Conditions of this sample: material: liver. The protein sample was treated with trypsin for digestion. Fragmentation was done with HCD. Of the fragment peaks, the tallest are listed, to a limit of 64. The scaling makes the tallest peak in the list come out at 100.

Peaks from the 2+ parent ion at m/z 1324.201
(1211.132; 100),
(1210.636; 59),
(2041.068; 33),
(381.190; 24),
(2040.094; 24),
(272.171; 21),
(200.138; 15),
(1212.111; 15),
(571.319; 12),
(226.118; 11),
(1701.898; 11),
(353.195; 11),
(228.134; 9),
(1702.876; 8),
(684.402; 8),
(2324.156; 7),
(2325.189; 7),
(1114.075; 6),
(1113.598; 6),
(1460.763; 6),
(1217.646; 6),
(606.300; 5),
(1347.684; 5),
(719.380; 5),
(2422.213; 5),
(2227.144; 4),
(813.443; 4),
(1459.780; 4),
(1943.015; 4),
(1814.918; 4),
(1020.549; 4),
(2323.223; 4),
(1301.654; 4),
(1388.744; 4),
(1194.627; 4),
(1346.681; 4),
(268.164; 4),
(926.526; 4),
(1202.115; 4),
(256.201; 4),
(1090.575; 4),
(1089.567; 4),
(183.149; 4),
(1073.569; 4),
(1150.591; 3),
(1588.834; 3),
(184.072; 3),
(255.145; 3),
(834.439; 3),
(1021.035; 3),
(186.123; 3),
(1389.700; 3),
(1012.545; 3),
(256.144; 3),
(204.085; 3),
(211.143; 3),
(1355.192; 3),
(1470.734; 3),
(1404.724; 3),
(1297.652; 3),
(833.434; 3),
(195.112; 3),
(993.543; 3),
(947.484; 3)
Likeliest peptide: [Carbamidomethyl]-GLPPWPQLNQLEQYLEIGLEPR (75%); else anything else (25%)
Neutral mass: 2646.387 Da
Annotation: 200.138 (a(2)); 228.134 (b(2)); 255.145 (y(2)-NH3); 272.171 (y(2)); 381.190 (internal PPW); 571.319 (y(5)); 606.300 (internal PPWPQ); 684.402 (y(6)); 813.443 (y(7)); 833.434 (b(7)); 926.526 (y(8)); 1020.549 (y(17)++); 1113.598 (y(18)++); 1202.115 (y(20)-NH3++); 1210.636 (y(20)++); 1211.132 (y(20)++ 13C); 1217.646 (y(10)); 1346.681 (y(11)); 1347.684 (y(11) 13C); 1459.780 (y(12)); 1701.898 (y(14)); 1943.015 (y(16)); 2040.094 (y(17)); 2323.223 (y(19))